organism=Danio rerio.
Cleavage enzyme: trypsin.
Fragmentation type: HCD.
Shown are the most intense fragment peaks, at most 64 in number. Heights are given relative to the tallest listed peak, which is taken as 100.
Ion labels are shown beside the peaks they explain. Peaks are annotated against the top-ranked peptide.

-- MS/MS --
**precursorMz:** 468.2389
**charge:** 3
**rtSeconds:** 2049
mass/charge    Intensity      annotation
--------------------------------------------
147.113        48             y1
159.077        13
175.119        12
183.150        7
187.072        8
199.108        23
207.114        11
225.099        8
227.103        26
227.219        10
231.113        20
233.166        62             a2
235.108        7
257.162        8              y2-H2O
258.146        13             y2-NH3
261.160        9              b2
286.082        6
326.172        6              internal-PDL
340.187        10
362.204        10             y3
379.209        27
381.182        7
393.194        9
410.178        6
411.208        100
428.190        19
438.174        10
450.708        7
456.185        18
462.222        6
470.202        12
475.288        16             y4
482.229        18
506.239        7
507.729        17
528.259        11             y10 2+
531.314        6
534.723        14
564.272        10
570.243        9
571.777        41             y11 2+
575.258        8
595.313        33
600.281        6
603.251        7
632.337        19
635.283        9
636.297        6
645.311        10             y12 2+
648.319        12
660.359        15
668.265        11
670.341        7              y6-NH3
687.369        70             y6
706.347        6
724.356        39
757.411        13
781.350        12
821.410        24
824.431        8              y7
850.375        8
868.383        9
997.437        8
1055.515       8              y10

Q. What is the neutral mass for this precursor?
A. Taking the proton mass 1.00728 off the m/z and then multiplying by 3 gives 1401.695 Da.

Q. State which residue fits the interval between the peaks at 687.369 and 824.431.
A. Delta = 137.062; match: histidine (H) (residue mass 137.059).

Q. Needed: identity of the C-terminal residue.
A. Lysine, K.

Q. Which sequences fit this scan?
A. IFSGSSHPDLSQK
Confidence: 99%
Looks chimeric with: IPEITM[+15.9949]SK, 2+, precursor 467.75. Ions: 340.187 [b3], 381.182 [y3], 482.229 [y4], 595.313 [y5], 724.356 [y6], 821.410 [y7]